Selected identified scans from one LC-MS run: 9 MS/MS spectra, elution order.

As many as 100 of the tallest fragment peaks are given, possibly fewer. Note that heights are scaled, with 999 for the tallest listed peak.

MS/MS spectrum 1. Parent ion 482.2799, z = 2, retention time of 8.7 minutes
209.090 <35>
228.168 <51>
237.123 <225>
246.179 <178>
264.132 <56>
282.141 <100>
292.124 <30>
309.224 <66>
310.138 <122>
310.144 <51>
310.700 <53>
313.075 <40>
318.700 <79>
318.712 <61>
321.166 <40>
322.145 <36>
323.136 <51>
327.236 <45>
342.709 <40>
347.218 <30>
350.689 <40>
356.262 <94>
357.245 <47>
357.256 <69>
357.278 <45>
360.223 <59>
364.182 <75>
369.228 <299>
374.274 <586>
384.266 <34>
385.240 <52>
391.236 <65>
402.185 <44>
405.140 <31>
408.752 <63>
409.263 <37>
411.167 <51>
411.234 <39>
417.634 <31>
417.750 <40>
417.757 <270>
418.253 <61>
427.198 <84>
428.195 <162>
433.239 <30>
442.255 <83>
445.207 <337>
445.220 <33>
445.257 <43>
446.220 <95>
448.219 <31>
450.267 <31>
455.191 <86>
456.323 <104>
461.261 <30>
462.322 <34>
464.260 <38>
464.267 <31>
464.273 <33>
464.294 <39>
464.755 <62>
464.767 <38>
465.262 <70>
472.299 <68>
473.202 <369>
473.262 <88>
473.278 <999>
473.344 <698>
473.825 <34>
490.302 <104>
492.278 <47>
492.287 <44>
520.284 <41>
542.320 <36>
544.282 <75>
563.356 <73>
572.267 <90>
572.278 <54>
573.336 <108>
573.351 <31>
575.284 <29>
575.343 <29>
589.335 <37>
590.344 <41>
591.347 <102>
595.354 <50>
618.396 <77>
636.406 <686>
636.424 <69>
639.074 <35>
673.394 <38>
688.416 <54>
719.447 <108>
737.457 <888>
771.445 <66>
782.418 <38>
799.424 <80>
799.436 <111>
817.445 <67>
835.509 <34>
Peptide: EPTYVKVK [99%]
Monoisotopic mass: 962.5437 Da
Measured neutral mass: 962.545 Da
Marked peaks: [(209.090, "b2-H2O"), (228.168, "y2-H2O"), (246.179, "y2"), (310.138, "b3-H2O"), (318.712, "y5²⁺"), (327.236, "VKV internal"), (350.689, "b6-H2O²⁺"), (356.262, "y3-H2O"), (357.245, "y3-NH3"), (360.223, "y6-H2O²⁺"), (369.228, "y6²⁺"), (374.274, "y3"), (391.236, "YVK internal"), (408.752, "y7-H2O²⁺"), (417.757, "y7²⁺"), (456.323, "y4-NH3"), (473.202, "b4-H2O"), (473.278, "p-H2O²⁺"), (473.344, "y4"), (490.302, "YVKV internal"), (492.278, "TYVK internal"), (572.267, "b5-H2O"), (589.335, "PTYVK internal"), (636.406, "y5"), (719.447, "y6-H2O"), (737.457, "y6"), (799.436, "b7-H2O"), (817.445, "b7")]

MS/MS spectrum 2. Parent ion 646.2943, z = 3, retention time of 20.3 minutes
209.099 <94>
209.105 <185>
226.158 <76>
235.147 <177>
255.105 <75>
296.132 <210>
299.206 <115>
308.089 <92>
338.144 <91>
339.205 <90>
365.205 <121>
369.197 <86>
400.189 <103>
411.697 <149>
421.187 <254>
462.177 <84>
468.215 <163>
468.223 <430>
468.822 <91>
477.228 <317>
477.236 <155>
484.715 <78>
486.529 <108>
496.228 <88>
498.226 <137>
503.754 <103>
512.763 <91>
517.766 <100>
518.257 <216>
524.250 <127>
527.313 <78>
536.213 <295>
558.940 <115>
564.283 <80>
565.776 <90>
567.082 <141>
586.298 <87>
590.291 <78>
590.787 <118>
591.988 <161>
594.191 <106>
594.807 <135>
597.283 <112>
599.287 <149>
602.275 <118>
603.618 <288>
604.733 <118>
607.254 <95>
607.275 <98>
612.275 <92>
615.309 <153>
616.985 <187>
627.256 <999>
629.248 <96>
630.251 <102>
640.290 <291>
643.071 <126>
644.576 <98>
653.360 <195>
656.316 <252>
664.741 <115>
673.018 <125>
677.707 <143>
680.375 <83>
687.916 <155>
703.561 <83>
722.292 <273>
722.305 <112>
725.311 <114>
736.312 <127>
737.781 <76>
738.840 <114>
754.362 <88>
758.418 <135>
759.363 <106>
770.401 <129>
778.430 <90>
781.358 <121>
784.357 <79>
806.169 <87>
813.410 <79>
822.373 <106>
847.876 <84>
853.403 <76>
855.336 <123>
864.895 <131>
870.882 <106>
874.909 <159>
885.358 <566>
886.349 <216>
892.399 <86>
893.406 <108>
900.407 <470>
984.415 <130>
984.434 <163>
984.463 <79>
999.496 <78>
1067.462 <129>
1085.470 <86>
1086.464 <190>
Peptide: HASMAEPKTVYWDRDM [99%]
Monoisotopic mass: 1935.8608 Da
Measured neutral mass: 1935.861 Da
Marked peaks: [(209.105, "b2"), (296.132, "b3"), (421.187, "y3"), (468.223, "b9-H2O²⁺"), (477.228, "b9²⁺"), (517.766, "b10-H2O²⁺"), (518.257, "b10-NH3²⁺"), (536.213, "y4"), (599.287, "b11-H2O²⁺"), (627.256, "b6"), (640.290, "p-H2O³⁺"), (722.292, "y5"), (864.895, "y14²⁺"), (885.358, "y6"), (900.407, "y15²⁺"), (984.434, "y7"), (1067.462, "y8-H2O"), (1085.470, "y8")]

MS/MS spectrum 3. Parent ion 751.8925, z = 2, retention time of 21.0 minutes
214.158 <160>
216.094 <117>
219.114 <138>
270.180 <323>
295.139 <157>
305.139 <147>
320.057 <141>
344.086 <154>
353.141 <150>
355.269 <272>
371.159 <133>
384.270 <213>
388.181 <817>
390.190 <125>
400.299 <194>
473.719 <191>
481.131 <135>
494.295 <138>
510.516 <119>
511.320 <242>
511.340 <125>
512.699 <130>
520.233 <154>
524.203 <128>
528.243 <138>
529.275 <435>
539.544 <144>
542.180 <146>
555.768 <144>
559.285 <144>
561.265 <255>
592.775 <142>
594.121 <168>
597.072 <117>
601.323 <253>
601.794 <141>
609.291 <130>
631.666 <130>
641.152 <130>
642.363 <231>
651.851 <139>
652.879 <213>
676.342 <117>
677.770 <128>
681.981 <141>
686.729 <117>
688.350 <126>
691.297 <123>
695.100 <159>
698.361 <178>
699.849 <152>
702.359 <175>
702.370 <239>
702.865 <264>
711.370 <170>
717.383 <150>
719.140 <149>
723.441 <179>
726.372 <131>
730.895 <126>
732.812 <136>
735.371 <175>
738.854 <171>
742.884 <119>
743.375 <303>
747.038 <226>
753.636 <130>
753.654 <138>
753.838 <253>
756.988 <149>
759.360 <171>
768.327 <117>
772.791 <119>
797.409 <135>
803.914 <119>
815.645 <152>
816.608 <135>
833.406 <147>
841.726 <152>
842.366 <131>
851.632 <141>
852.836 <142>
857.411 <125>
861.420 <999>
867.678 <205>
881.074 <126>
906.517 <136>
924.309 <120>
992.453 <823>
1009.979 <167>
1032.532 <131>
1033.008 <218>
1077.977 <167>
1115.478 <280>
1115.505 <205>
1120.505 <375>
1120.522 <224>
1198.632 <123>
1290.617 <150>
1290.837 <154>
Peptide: VIGLQMGTNRGASQA [99%]
Monoisotopic mass: 1501.7671 Da
Measured neutral mass: 1501.770 Da
Marked peaks: [(270.180, "b3"), (494.295, "b5-NH3"), (511.320, "b5"), (642.363, "b6"), (698.361, "b14-H2O²⁺"), (702.359, "y14²⁺"), (702.865, "y14²⁺ isotope"), (742.884, "p-H2O²⁺"), (743.375, "p-NH3²⁺"), (861.420, "y9"), (992.453, "y10"), (1120.522, "y11"), (1198.632, "b12"), (1290.617, "y13")]

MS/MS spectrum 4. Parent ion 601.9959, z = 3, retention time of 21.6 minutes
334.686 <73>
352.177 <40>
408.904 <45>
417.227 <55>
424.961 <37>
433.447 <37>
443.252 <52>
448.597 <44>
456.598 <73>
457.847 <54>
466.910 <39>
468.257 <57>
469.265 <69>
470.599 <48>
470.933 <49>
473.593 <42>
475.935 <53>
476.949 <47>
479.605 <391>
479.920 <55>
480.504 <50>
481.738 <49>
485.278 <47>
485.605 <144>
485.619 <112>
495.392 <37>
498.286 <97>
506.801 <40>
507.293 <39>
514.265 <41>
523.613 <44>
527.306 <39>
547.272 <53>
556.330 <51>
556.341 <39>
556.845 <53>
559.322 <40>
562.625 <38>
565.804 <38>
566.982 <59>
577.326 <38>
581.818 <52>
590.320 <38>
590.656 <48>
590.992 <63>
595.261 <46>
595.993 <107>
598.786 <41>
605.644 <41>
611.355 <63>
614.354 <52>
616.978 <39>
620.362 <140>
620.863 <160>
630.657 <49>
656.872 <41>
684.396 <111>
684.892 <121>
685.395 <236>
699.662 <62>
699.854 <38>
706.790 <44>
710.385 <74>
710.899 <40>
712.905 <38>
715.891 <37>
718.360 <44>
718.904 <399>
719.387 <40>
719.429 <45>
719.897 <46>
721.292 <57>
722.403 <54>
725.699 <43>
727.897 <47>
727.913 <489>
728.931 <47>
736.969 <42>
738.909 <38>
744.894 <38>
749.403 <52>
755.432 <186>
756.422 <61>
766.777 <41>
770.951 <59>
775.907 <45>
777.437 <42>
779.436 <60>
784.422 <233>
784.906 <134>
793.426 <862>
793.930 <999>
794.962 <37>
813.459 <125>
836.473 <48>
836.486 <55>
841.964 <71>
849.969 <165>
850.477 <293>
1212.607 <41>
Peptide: VTRQSLQKAVQQSMLS [99%]
Monoisotopic mass: 1802.9673 Da
Measured neutral mass: 1802.966 Da
Marked peaks: [(334.686, "b6-NH3²⁺"), (468.257, "b4-NH3"), (485.278, "b4"), (498.286, "b9-NH3²⁺"), (506.801, "b9²⁺"), (556.330, "b10²⁺"), (595.993, "p-H2O³⁺"), (611.355, "b11-H2O²⁺"), (620.362, "b11²⁺"), (620.863, "b11²⁺ isotope"), (684.396, "b12²⁺"), (684.892, "b12²⁺ isotope"), (685.395, "b6"), (718.904, "b13-H2O²⁺"), (719.387, "b13-NH3²⁺"), (727.913, "b13²⁺"), (784.422, "b14-H2O²⁺"), (784.906, "b14-NH3²⁺"), (793.426, "b14²⁺"), (793.930, "y14-NH3²⁺"), (813.459, "b7"), (849.969, "b15²⁺"), (850.477, "b15²⁺ isotope")]

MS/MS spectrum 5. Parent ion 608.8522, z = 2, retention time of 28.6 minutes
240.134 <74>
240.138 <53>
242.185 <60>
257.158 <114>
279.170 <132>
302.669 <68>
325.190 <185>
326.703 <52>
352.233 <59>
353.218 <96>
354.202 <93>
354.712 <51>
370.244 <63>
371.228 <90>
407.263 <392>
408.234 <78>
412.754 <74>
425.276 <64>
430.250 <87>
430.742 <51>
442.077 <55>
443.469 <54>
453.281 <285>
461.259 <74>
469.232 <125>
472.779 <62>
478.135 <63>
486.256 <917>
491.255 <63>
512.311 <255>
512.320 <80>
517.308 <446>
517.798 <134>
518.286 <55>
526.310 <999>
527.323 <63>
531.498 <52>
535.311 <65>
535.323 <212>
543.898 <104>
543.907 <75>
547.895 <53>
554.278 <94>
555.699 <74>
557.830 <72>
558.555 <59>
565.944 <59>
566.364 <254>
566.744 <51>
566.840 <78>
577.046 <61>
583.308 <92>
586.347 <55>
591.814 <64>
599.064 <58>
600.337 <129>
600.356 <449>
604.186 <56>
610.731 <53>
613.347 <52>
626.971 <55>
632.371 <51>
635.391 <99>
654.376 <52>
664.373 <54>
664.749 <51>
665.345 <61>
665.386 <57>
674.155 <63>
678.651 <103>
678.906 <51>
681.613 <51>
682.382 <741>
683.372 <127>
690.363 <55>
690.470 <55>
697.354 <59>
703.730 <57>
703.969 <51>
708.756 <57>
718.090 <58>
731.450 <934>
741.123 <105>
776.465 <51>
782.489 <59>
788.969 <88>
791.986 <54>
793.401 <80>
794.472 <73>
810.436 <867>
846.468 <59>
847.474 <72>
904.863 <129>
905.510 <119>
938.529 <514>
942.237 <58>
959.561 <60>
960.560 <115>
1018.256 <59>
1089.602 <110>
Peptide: KELDPVQKLF [99%]
Monoisotopic mass: 1215.6863 Da
Measured neutral mass: 1215.690 Da
Marked peaks: [(240.134, "b2-H2O"), (242.185, "KL internal"), (279.170, "y2"), (353.218, "b3-H2O"), (354.202, "b3-NH3"), (370.244, "QKL internal"), (371.228, "b3"), (407.263, "y3"), (453.281, "PVQK internal"), (461.259, "b8-NH3²⁺"), (469.232, "b4-NH3"), (486.256, "b4"), (517.308, "b9-H2O²⁺"), (517.798, "b9-NH3²⁺"), (526.310, "b9²⁺"), (535.323, "y4"), (566.364, "PVQKL internal"), (583.308, "b5"), (600.337, "p-NH3²⁺"), (664.373, "b6-H2O"), (665.345, "b6-NH3"), (682.382, "b6"), (731.450, "y6"), (793.401, "b7-NH3"), (810.436, "b7"), (846.468, "y7"), (938.529, "b8"), (959.561, "y8")]

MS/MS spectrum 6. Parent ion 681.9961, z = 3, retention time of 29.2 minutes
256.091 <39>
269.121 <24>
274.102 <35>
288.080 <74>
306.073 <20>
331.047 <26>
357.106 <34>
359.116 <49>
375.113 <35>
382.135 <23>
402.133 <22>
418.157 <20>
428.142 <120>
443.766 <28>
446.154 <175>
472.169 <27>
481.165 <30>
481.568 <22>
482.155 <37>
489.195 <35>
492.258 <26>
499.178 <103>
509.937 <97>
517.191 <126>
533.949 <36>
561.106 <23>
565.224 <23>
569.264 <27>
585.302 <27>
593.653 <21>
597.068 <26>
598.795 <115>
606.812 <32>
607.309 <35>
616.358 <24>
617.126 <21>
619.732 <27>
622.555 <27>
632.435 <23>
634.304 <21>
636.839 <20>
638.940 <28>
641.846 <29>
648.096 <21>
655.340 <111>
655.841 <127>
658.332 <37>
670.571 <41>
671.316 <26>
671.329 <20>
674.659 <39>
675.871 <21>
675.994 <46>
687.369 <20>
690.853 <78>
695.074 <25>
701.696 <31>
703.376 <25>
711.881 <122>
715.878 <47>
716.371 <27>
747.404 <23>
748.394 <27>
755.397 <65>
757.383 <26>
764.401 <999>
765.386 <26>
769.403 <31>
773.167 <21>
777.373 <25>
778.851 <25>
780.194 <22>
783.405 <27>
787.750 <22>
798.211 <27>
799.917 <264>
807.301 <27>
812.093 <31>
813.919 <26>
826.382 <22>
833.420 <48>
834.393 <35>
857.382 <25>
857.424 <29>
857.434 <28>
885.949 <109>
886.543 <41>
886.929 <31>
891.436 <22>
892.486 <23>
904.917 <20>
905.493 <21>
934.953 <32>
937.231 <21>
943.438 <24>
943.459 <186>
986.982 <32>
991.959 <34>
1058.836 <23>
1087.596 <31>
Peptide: ASDGDAPGTANSDLRFHILS [99%]
Monoisotopic mass: 2042.9657 Da
Measured neutral mass: 2042.966 Da
Marked peaks: [(256.091, "b3-H2O"), (274.102, "b3"), (375.113, "SDGD internal"), (418.157, "a5"), (428.142, "b5-H2O"), (446.154, "b5"), (489.195, "a6"), (499.178, "b6-H2O"), (517.191, "b6"), (636.839, "y11²⁺"), (675.994, "p-H2O³⁺"), (687.369, "y12²⁺"), (715.878, "y13²⁺"), (755.397, "y14-H2O²⁺"), (764.401, "y14²⁺"), (799.917, "y15²⁺"), (857.434, "y16²⁺"), (885.949, "y17²⁺"), (904.917, "b18-NH3²⁺"), (934.953, "y18-NH3²⁺"), (943.459, "y18²⁺"), (986.982, "y19²⁺"), (1087.596, "y9")]

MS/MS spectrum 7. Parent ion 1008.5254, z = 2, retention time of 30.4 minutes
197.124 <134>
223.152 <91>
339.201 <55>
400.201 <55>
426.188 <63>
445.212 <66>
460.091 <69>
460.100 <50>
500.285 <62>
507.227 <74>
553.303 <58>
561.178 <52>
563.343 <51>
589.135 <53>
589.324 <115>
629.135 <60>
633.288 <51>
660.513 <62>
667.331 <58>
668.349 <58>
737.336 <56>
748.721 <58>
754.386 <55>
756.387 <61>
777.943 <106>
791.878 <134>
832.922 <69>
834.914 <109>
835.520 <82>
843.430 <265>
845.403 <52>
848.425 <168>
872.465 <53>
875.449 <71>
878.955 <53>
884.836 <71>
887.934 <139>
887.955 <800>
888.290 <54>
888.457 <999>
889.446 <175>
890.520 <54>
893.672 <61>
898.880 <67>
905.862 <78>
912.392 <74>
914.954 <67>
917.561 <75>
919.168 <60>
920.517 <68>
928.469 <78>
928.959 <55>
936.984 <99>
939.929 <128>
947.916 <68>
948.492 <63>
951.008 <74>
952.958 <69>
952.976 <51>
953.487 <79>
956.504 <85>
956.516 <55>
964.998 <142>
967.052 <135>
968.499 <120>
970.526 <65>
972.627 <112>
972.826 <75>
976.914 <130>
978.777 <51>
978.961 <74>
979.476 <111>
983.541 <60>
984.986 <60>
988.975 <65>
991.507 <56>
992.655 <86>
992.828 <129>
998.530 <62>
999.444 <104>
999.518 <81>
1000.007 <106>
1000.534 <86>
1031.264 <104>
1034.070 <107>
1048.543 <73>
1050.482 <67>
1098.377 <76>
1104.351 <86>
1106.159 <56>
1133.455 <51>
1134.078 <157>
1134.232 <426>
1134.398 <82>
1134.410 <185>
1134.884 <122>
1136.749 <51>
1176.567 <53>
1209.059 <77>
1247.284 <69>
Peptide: LQPVDNSTISLQMGTNKVA [90%]
Monoisotopic mass: 2015.0357 Da
Measured neutral mass: 2015.036 Da
Marked peaks: [(339.201, "b3"), (553.303, "b5"), (589.324, "y6"), (667.331, "b6"), (737.336, "b7-NH3"), (754.386, "b7"), (848.425, "y8"), (878.955, "y17-H2O²⁺"), (887.955, "y17²⁺"), (888.457, "y17²⁺ isotope"), (968.499, "b9"), (999.518, "p-H2O²⁺"), (1000.007, "p-NH3²⁺"), (1048.543, "y10")]

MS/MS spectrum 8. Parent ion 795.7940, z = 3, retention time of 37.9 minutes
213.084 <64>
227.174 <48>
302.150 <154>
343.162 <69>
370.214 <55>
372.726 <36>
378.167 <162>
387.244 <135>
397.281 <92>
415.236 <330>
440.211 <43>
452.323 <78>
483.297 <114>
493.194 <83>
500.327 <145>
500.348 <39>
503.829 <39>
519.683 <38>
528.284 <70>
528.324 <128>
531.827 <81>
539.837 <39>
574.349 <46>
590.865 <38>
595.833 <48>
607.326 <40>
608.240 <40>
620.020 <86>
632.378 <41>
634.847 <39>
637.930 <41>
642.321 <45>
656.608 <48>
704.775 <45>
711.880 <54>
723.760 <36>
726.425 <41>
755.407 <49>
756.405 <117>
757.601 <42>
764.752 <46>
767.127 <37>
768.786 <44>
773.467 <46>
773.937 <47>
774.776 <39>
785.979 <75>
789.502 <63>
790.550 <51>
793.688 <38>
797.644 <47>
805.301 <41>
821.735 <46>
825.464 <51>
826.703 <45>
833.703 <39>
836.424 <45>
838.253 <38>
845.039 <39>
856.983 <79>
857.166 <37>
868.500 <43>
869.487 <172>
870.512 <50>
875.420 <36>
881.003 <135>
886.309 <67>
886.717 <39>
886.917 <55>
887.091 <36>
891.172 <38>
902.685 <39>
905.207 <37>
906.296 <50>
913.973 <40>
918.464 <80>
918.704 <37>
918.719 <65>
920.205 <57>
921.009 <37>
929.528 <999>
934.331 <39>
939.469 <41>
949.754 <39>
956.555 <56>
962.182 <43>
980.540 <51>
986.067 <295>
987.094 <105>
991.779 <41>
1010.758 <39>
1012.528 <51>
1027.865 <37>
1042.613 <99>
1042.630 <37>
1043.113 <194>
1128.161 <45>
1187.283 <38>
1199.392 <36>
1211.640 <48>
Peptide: MGLLLPLTYAMKRHKWSVLK [90%]
Monoisotopic mass: 2384.3589 Da
Measured neutral mass: 2384.360 Da
Marked peaks: [(302.150, "b3"), (387.244, "a4"), (397.281, "GLLL internal"), (415.236, "b4"), (500.327, "a5"), (528.324, "b5"), (632.378, "y5"), (773.937, "y12²⁺"), (868.500, "b15-H2O²⁺"), (881.003, "y14²⁺"), (921.009, "y15-NH3²⁺"), (929.528, "y15²⁺"), (986.067, "y16²⁺"), (1042.613, "y17²⁺"), (1043.113, "y17²⁺ isotope")]
Probable co-eluting peptide: REIENLILNDPDF/2 at m/z 794.41, with y3 378.167, y4 493.194, b5 642.321, b6 755.407

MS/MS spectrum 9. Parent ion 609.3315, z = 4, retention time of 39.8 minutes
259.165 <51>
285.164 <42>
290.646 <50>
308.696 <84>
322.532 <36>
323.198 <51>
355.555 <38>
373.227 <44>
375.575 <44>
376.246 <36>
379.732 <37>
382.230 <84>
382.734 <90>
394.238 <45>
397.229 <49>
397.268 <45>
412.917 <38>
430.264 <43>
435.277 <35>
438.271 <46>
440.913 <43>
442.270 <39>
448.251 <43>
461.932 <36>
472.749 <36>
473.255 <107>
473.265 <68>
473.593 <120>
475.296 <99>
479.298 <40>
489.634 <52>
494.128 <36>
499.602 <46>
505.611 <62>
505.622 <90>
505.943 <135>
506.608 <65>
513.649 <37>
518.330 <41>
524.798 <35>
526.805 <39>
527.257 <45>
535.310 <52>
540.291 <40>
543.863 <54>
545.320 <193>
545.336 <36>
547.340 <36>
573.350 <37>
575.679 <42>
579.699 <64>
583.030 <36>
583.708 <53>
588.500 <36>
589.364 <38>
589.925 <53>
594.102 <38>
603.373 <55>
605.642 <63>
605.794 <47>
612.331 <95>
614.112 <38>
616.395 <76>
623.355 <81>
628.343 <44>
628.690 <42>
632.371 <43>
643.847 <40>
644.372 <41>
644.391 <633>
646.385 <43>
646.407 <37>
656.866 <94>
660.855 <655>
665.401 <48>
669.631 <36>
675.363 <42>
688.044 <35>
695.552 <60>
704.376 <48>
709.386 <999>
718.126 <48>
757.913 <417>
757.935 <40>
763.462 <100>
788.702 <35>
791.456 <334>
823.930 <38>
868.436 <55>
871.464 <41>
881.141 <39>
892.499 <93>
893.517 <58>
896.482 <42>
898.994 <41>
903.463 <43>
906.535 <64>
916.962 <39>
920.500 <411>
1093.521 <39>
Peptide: AGRIFVFEPPPGVKANMLRTFS [90%]
Monoisotopic mass: 2433.2991 Da
Measured neutral mass: 2433.297 Da
Marked peaks: [(285.164, "b3"), (440.913, "y12³⁺"), (473.255, "y13³⁺"), (473.593, "y13³⁺ isotope"), (479.298, "PPGVK internal"), (505.611, "y14³⁺"), (545.320, "b5"), (612.331, "y11²⁺"), (616.395, "a6"), (623.355, "y5"), (644.391, "b6"), (660.855, "y12²⁺"), (675.363, "b13-H2O²⁺"), (709.386, "y13²⁺"), (757.913, "y14²⁺"), (763.462, "a7"), (791.456, "b7"), (868.436, "y7"), (903.463, "b8-NH3"), (920.500, "b8")]

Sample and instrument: The sample was prepared from Mus musculus. Conditions of this sample: material: kidney; extract: endogenous peptide extract. Enzyme field: none; sample not digested. Measurements were performed with timsTOF HT as the instrument.